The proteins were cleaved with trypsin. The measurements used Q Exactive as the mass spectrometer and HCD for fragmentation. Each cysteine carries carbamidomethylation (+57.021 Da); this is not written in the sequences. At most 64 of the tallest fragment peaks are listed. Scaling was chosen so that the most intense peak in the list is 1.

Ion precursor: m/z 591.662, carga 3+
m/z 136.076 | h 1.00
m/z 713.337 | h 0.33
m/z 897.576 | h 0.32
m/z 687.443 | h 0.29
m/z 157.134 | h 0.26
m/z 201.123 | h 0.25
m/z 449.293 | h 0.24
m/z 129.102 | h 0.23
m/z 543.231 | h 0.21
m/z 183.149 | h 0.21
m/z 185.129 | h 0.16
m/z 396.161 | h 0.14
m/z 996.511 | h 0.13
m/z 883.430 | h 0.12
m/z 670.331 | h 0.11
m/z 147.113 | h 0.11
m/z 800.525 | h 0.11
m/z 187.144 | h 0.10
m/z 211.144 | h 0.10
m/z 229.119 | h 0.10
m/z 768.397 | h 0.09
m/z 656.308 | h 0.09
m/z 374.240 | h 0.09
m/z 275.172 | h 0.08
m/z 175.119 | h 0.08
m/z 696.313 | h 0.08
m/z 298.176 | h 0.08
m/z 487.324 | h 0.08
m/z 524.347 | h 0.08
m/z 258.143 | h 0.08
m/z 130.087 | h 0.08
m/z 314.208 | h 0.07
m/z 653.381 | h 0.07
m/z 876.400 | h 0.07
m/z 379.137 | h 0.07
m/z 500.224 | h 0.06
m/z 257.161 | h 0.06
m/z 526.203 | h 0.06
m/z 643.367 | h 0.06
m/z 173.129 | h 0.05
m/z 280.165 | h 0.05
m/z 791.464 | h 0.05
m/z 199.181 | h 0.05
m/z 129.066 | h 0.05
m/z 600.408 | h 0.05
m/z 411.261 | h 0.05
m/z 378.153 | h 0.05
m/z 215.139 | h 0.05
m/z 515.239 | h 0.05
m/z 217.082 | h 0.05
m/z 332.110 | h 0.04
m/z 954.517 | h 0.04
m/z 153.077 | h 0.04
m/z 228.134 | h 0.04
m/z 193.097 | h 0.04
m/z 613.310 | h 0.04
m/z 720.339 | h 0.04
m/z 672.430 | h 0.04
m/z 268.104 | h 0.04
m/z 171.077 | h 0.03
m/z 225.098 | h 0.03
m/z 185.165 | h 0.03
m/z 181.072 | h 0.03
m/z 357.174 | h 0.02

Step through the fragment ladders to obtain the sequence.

With a charge of 3+, the precursor at m/z 591.662 amounts to 1771.964 Da as a neutral molecule.

y ions in order from the C-terminus, measured from water plus a proton (19.018):
y1 147.113: +128.095 = K
y2 275.172: +128.059 = Q
y3 374.240: +99.068 = V
y4 487.324: +113.084 = L/I
y5 600.408: +113.084 = L/I
y6 687.443: +87.035 = S
y7 800.525: +113.082 = L/I
y8 897.576: +97.051 = P
Interval from the last y ion to the full peptide (MH+): 875.40 = a stretch of undetermined residues

The b series goes from the N-terminus, and its starting value is a proton (1.007):
b1 181.072: +180.065 = H with the terminal +43.01
b2 268.104: +87.032 = S
b3 396.161: +128.057 = Q
b4 543.231: +147.070 = F
b6 713.337: +170.106 = a gap (could be A + V, or G + L/I, in either order)
b7 876.400: +163.063 = Y

From these steps alone: (carb)-HSQF[170.106 Da]YPLSLLVQK. Read L as L or I.

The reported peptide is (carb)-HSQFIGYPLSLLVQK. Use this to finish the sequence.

Gap 170.106 -> IG (170.106)
The whole peptide comes to 1771.962 Da, against 1771.964 measured.

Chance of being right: 0.90
Fragment annotation: {"147.11": "y(1)", "275.17": "y(2)", "374.24": "y(3)", "487.32": "y(4)", "600.41": "y(5)", "687.44": "y(6)", "800.53": "y(7)", "897.58": "y(8)", "449.29": "y(8)^2+", "181.07": "b(1)", "268.10": "b(2)", "396.16": "b(3)", "543.23": "b(4)", "713.34": "b(6)", "357.17": "b(6)^2+", "876.40": "b(7)", "129.10": "y(1)-H2O", "130.09": "y(1)-NH3", "257.16": "y(2)-H2O", "258.14": "y(2)-NH3", "378.15": "b(3)-H2O", "379.14": "b(3)-NH3", "526.20": "b(4)-NH3", "696.31": "b(6)-NH3", "153.08": "a(1)", "515.24": "a(4)", "173.13": "internal LS-CO", "183.15": "internal PL-CO", "201.12": "internal LS", "211.14": "internal PL", "228.13": "internal VQ", "280.17": "internal PLS-H2O", "298.18": "internal PLS", "314.21": "internal LSL", "411.26": "internal PLSL", "524.35": "internal PLSLL", "136.08": "immonium Y"}